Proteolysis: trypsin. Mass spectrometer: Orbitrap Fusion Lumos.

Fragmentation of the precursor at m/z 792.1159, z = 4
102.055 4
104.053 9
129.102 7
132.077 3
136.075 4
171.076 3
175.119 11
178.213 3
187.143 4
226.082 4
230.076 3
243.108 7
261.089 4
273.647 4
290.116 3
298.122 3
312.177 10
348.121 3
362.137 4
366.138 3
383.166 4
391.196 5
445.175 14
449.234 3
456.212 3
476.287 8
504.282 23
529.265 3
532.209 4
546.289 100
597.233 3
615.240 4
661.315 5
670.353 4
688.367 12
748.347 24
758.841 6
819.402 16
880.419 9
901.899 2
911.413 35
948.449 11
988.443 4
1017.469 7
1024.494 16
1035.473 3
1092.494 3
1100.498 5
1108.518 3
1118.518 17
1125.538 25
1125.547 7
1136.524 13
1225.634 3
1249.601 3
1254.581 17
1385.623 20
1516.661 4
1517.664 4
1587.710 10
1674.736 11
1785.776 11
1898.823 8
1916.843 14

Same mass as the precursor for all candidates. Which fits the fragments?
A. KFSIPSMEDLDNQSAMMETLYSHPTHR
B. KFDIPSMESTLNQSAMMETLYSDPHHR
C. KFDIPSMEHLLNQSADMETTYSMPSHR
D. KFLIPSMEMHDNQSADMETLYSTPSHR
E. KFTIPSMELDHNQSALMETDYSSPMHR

B fits best.

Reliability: secure
Explained peaks: imm(E) (102.055) | imm(M) (104.053) | imm(Y) (136.075) | y1 (175.119) | int. NQ (243.108) | int. ME (261.089) | y4 2+ (273.647) | int. SAM (290.116) | y2 (312.177) | int. SME (348.121) | int. MET (362.137) | b3 (391.196) | int. PSME (445.175) | y3 (449.234) | y7 2+ (456.212) | a4 (476.287) | b4 (504.282) | y4-NH3 (529.265) | int. PSMES (532.209) | y4 (546.289) | y5 (661.315) | b6-H2O (670.353) | b6 (688.367) | y6 (748.347) | y12 2+ (758.841) | b7 (819.402) | y15 2+ (901.899) | y7 (911.413) | b8 (948.449) | b9-H2O (1017.469) | y8 (1024.494) | b9 (1035.473) | y19-H2O 2+ (1100.498) | y9-NH3 (1108.518) | b10-H2O (1118.518) | y9 (1125.547) | b10 (1136.524) | b11 (1249.601) | y10 (1254.581) | y11 (1385.623) | y12 (1516.661) | y12 isotope (1517.664) | y13 (1587.710) | y14 (1674.736) | y15-NH3 (1785.776) | y16-H2O (1898.823) | y16 (1916.843)